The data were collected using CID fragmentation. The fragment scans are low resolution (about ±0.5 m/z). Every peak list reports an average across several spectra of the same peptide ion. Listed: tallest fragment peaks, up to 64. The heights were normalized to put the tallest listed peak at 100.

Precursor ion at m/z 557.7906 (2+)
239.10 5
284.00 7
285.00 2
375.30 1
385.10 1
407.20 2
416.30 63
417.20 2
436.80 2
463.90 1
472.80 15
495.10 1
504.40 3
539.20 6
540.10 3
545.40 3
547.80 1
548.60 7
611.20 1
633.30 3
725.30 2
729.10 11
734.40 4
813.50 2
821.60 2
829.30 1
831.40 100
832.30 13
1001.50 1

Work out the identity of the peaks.
mz,ion
375.30,y3 +AER
504.40,y4 +E
633.30,y5 +E
734.40,y6 +T
831.40,y7 +P
416.30,y7^2
472.80,y8^2 +I
284.00,b3 +LGI
407.20,y7-H2O^2
832.30,y7+i

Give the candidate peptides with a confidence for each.
- LGIPTEEAER, very high